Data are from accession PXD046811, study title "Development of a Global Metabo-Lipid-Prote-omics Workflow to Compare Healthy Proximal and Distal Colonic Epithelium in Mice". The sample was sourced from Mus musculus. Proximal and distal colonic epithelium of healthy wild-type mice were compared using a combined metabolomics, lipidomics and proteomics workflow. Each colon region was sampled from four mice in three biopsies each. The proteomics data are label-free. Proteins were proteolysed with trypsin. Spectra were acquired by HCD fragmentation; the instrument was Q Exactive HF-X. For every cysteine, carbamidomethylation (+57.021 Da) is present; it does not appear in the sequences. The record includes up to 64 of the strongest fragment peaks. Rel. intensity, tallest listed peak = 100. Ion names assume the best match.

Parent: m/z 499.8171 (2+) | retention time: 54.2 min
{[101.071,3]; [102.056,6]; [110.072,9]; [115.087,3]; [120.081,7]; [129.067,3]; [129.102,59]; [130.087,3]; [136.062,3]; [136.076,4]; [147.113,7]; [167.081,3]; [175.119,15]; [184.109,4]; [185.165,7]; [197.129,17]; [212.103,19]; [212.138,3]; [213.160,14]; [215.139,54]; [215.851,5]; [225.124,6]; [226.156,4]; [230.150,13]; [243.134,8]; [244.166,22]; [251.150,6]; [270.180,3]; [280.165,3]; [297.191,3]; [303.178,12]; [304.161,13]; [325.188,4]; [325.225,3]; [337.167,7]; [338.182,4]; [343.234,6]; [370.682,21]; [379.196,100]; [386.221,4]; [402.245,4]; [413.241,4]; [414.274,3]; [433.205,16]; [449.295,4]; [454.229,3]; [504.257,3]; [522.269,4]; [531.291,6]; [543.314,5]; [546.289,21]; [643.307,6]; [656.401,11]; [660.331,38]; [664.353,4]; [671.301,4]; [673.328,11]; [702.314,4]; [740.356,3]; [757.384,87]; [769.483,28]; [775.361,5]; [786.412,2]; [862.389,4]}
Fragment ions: y_1 +K = 147.113; y_2 +P = 244.166; y_4 +GL = 414.274; y_5 +E = 543.314; y_6 +I = 656.401; y_7 +L = 769.483; y_8^2 +K = 449.295; b_2 +TK = 230.150; b_3 +L = 343.234; y_1-H2O = 129.102; y_1-NH3 = 130.087; y_2-H2O = 226.156; b_2-H2O = 212.138; b_3-H2O = 325.225; immonium E = 102.056
Likeliest peptide: TKLIEGLPK
Reliability: 90%
PTMs: none; Monoisotopic mass: 997.6172 Da; Share of listed intensity explained: 23%; Source protein: Large ribosomal subunit protein mL37 (Mrpl37, Q921S7); Residues: 126-134; Observed mass: 997.620 Da; Residues whose order the peaks leave open: G6-L7
Probable second peptide in the scan: LHSPSLSDEENLR [z=3] - y_1 = 175.119; b_2 = 251.150; b_3 = 338.182; y_3 = 402.245; b_5 = 522.269; y_4 = 531.291; y_5 = 660.331; y_6 = 775.361; y_7 = 862.389